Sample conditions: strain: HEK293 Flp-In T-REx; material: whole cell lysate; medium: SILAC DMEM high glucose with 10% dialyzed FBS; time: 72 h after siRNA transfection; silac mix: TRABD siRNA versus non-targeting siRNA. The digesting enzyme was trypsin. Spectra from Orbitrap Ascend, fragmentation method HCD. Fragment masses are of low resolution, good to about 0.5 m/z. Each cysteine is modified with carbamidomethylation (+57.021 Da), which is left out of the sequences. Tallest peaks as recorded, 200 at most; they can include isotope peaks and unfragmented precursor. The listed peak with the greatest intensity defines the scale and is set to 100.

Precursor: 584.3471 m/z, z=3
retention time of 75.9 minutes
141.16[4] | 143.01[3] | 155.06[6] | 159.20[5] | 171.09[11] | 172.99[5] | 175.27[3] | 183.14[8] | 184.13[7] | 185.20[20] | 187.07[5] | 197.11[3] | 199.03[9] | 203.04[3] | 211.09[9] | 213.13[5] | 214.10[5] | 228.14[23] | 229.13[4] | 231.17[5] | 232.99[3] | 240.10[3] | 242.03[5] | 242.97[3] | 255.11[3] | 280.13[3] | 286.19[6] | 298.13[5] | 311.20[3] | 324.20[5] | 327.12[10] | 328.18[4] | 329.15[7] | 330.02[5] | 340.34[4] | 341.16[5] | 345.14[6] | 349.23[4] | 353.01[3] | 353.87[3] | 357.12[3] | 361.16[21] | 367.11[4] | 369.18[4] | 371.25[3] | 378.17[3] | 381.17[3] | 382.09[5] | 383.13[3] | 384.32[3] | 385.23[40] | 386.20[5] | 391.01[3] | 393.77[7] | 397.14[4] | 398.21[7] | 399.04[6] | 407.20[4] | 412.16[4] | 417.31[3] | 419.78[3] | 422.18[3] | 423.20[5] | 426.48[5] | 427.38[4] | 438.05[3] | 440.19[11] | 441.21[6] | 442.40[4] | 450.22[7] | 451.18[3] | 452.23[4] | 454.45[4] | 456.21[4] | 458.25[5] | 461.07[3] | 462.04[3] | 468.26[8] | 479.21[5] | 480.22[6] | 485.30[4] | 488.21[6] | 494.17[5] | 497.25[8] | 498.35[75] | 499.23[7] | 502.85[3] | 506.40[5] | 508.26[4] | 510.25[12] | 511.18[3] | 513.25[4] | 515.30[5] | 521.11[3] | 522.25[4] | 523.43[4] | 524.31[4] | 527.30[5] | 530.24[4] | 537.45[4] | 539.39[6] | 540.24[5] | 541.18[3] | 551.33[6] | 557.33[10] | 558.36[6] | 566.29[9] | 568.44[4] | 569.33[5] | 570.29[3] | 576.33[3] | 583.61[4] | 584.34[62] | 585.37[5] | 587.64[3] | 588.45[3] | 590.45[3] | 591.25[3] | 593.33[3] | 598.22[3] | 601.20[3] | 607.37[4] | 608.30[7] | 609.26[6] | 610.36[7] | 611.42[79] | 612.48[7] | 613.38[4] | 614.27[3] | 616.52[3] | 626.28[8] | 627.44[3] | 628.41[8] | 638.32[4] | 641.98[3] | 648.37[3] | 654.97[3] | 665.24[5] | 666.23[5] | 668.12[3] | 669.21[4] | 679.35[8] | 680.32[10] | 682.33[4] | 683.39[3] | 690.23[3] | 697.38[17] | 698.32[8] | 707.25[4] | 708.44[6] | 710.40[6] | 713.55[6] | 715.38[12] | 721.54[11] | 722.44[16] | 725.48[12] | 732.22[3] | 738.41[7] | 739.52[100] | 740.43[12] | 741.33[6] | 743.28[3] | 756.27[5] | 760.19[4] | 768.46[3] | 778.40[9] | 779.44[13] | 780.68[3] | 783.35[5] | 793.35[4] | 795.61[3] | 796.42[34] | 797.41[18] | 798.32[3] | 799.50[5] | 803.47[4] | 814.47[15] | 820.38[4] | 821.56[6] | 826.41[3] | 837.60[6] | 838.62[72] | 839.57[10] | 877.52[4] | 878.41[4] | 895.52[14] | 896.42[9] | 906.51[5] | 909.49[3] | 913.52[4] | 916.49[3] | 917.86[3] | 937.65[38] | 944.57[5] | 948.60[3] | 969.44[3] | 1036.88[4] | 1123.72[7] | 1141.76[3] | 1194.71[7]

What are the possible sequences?
LNTEVASVVVQLLSIR[Label:13C(6)15N(4)]
Estimated confidence: very strong, 99%

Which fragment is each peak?
y6 (739.52); y5 (611.42); y4 (498.35); y7 (838.62); y3 (385.23); y8 (937.65); b8-H2O (796.42); b2 (228.14); y1 (185.20); b8-H2O iso1 (797.41); b7-H2O (697.38); y6-NH3 (722.44); b8 (814.47); b9-H2O (895.52); b7 (715.38); y6 iso1 (740.43); b4-H2O (440.19); y6-H2O (721.54); y7 iso1 (839.57); b5 (557.33); b9-H2O iso1 (896.42); b2-NH3 (211.09); b6 (628.41); y10 (1123.72); y5 iso1 (612.48); y4 iso1 (499.23); b4 (458.25); y3 iso1 (386.20); b9 (913.52)

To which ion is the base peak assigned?
That's y6 at m/z 739.52, in other words the last 6 residues (QLLSIR), charge 1+.

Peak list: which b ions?
b2, b4, b5, b6, b7, b8 and b9.

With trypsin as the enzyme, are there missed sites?
Zero.

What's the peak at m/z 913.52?
The ion observed at m/z 913.52 is b9. It represents the first 9 residues (LNTEVASVV), charge 1+.